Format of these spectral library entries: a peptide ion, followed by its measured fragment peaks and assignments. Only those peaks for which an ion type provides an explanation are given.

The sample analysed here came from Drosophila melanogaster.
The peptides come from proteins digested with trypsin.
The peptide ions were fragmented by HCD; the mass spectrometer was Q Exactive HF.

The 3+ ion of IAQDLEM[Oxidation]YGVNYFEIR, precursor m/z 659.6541
136.0761	68	immonium Y
157.1340	12	a_2
175.1195	13	y_1
185.1294	11	b_2
201.1243	5	internal DL-CO
229.1182	5	internal DL
244.0932	10	internal QD
250.1193	9	internal NY-CO
271.1762	3	y_2-NH3
277.0861	10	internal EM[Oxidation]
278.1146	6	internal NY
283.1129	5	internal M[Oxidation]Y-CO
288.2035	29	y_2
311.1072	3	internal M[Oxidation]Y
313.1892	6	b_3
315.1302	8	internal AQD
357.1789	4	internal QDL
390.1718	6	internal LEM[Oxidation]
417.2483	17	y_3
428.2154	11	b_4
434.2033	5	internal YGVN
486.2209	4	internal QDLE
505.2017	5	internal DLEM[Oxidation]
541.3007	4	b_5
547.2841	4	y_4-NH3
564.3168	44	y_4
670.3435	10	b_6
727.3808	46	y_5
799.3641	4	b_7-H2O
817.3804	22	b_7
824.3999	15	y_6-NH3
841.4232	100	y_6
940.4879	23	y_7
980.4797	10	y_8-NH3
997.5143	35	y_8
1037.4600	8	b_9
1143.5579	7	y_9-NH3
1160.5818	22	y_9
1243.6091	5	y_10-CH4SO
1307.6118	3	y_10
Estimated probability: 99%

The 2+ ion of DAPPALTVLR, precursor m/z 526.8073
86.0971	33	immonium L/I
141.1022	5	internal AP-CO
159.0768	18	a_2
169.0972	10	internal AP
175.1191	10	y_1
187.0717	8	b_2
201.1224	5	internal TV
385.2513	32	y_7 2+
433.7770	100	y_8 2+
488.3201	12	y_4
601.4039	15	y_5
672.4378	26	y_6
769.4953	100	y_7
866.5513	17	y_8
Estimated probability: 99%